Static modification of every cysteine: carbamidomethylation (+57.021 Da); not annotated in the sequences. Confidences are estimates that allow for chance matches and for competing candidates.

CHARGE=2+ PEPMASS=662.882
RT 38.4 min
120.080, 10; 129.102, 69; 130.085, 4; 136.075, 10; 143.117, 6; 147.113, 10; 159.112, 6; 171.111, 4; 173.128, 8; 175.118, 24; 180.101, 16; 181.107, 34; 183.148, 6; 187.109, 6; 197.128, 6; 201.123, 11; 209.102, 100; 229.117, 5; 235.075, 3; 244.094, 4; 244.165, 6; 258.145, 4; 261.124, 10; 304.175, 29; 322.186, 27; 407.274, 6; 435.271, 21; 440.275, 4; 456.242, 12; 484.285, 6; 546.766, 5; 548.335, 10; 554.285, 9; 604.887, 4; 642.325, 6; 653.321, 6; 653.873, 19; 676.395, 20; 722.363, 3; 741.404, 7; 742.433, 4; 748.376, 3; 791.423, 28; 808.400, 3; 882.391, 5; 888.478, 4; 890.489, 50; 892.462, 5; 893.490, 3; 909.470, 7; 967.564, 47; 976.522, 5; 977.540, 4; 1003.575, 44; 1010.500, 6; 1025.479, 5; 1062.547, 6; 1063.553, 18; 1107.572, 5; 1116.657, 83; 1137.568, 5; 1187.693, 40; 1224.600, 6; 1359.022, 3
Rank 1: HALIVDSTSLIR (confidence 99%)
PTMs: none | Matched intensity: 58% | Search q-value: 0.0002 | Source protein: Probable exosome complex exonuclease RRP44 (dis-3, Q17632) | Location: 73-84 | Taxon: Caenorhabditis elegans | Neutral mass: 1323.749 Da | Order not fixed by the main ion series: S7-I11
What each peak is: 173.128: int(SL-CO); 175.118: y1; 181.107: a2; 201.123: int(SL); 209.102: b2; 304.175: b3-H2O; 322.186: b3; 407.274: a4; 435.271: b4; 653.873: precursor-H2O²⁺; 676.395: y6; 791.423: y7; 890.489: y8; 1003.575: y9; 1116.657: y10; 1187.693: y11

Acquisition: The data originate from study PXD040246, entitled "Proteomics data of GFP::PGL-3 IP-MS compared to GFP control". Organism(s): Caenorhabditis elegans. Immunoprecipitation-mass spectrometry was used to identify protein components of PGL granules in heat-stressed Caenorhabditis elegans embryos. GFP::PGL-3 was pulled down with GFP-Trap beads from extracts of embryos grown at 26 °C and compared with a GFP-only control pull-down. Experimental condition: material: embryos; treatment: heat stress (26 °C); extract: GFP-Trap immunoprecipitation. Protease: trypsin. Data were collected with HCD fragmentation on Orbitrap Exploris 480.